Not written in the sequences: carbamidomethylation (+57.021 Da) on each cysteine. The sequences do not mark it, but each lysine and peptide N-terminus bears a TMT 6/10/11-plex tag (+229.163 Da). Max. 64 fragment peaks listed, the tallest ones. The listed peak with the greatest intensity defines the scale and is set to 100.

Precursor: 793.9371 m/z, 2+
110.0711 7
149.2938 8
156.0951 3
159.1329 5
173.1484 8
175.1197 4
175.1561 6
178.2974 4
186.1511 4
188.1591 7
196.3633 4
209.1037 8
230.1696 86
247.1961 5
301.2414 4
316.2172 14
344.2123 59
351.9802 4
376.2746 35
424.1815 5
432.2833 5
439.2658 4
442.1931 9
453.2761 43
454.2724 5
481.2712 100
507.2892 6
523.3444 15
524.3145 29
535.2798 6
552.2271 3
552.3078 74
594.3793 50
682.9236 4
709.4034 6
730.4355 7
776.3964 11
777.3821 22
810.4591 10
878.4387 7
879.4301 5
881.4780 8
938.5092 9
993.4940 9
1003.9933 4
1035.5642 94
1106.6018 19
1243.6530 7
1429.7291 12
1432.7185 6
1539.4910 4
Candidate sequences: {"NHAPGATDAFK": "near certain"}
PTMs: only the fixed ones; Elemental formula: C65[13C]8H113N17[15N]2O20; Precursor mass error: -1.4 ppm; Matched intensity: 79%; Order not shown by the fragments: G5-A6
Fragment assignments: y1 = 376.2746, y2 = 523.3444, y3 = 594.3793, y4 = 709.4034, y5 = 810.4591, y7 = 938.5092, y8 = 1035.5642, y9 = 1106.6018, y10 = 1243.6530, b1 = 344.2123, b2 = 481.2712, b3 = 552.3078, b8 = 993.4940, b3-NH3 = 535.2798, a1 = 316.2172, a2 = 453.2761, a3 = 524.3145, internal-HA = 209.1037, internal-PGATD = 442.1931, immonium H = 110.0711, intact tag = 230.1696

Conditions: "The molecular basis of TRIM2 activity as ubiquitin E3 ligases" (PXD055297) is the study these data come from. The study covers Homo sapiens and Mus musculus. Experimental condition: method: TMT isobaric labelling, high pH reversed-phase fractionation, nanoLC-MS/MS DDA; fraction: fraction 10. For digestion, trypsin was used. Fragmentation | HCD.